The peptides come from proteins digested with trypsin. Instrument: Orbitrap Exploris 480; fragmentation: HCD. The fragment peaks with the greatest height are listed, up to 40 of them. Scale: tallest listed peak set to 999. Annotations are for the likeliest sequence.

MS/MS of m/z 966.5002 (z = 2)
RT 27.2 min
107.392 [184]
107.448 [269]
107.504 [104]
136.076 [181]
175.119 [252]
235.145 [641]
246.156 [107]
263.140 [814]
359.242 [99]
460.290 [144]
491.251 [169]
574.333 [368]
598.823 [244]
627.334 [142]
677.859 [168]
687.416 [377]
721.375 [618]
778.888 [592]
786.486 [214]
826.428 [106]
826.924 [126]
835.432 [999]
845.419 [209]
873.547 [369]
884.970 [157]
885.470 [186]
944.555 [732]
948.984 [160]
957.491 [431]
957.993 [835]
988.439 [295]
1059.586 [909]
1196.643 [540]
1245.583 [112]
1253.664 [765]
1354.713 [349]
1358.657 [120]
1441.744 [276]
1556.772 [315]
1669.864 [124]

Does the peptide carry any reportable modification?
The answer is no.

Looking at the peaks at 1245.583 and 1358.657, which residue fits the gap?
Observed 113.074, residue mass 113.084, matched to leucine or isoleucine (L/I).

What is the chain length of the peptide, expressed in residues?
The peptide has 18 residues.

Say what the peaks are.
136.076 = imm. Y | 175.119 = y1 | 235.145 = a2 | 246.156 = y2 | 263.140 = b2 | 359.242 = y3 | 460.290 = y4 | 491.251 = b4 | 574.333 = y5 | 598.823 = y11²⁺ | 627.334 = y12²⁺ | 677.859 = y13²⁺ | 687.416 = y6 | 721.375 = y14²⁺ | 778.888 = y15²⁺ | 786.486 = y7 | 826.428 = y16-H2O²⁺ | 826.924 = y16-NH3²⁺ | 835.432 = y16²⁺ | 884.970 = y17²⁺ | 885.470 = y17²⁺ iso1 | 944.555 = y9 | 957.491 = precursor-H2O²⁺ | 957.993 = precursor-NH3²⁺ | 988.439 = b9 | 1059.586 = y10 | 1196.643 = y11 | 1245.583 = b12 | 1253.664 = y12 | 1354.713 = y13 | 1358.657 = b13 | 1441.744 = y14 | 1556.772 = y15 | 1669.864 = y16

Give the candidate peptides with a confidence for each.
YVIDSTGHDASVINTLAR, 99%

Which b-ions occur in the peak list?
b2, b4, b9, b12 and b13.

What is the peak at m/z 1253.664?
mz=1253.664; ion=y12; description=the last 12 residues (GHDASVINTLAR), charge 1+

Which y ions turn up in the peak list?
y1, y2, y3, y4, y5, y6, y7, y9, y10, y11, y12, y13, y14, y15, y16 and y17.